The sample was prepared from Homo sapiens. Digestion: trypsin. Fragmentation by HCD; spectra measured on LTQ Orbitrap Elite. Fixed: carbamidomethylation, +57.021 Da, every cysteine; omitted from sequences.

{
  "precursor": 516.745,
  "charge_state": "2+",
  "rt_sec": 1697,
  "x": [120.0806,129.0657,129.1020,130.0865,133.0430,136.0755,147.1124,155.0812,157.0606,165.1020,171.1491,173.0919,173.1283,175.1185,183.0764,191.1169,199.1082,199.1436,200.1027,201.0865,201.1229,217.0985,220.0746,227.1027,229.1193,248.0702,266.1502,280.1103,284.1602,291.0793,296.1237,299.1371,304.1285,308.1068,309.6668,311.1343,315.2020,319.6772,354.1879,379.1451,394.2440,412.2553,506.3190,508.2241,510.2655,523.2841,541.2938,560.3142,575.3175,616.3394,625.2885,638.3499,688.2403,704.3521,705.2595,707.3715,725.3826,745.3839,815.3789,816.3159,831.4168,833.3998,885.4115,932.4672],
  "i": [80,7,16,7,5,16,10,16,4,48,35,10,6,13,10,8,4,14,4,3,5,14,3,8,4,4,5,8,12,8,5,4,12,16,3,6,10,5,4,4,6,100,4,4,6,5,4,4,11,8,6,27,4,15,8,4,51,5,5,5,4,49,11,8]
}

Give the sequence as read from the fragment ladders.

With m/z 516.745 and charge 2+, the precursor has a neutral mass of 1031.475 Da.

Stepping through the y ions from the C-terminus, beginning from water plus a proton (19.018):
y1 147.1124: +128.0946 = K
y3 315.2020: +168.0896 = a gap that fits A + P (order open)
y4 412.2553: +97.0533 = P
y5 541.2938: +129.0385 = E
y6 638.3499: +97.0561 = P
y7 725.3826: +87.0327 = S
y8 885.4115: +160.0289 = C(+57.02)
Gap between the last y ion and the whole peptide (MH+): 147.07 = F

Together the steps give FCSPEP[168.0896]K, with each open stretch written as its mass.

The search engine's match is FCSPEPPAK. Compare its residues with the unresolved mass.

168.0896 Da is PA, whose residues add up to 168.090.
Peptide mass: 1031.475 Da (calculated).

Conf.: 0.99
Fragment matches: y1 (147.1124); y3 (315.2020); y4 (412.2553); y5 (541.2938); y6 (638.3499); y6++ (319.6772); y7 (725.3826); y8 (885.4115); b2 (308.1068); y1-H2O (129.1020); y1-NH3 (130.0865); y2-NH3 (201.1229); y4-H2O (394.2440); y5-H2O (523.2841); y7-H2O (707.3715); y7-H2O++ (354.1879); a2 (280.1103); parent-NH3++ (508.2241); internal PE-CO (199.1082); internal CS-CO (220.0746); internal PE (227.1027); internal CS (248.0702); internal PPA (266.1502); imm F (120.0806); imm C(cam) (133.0430)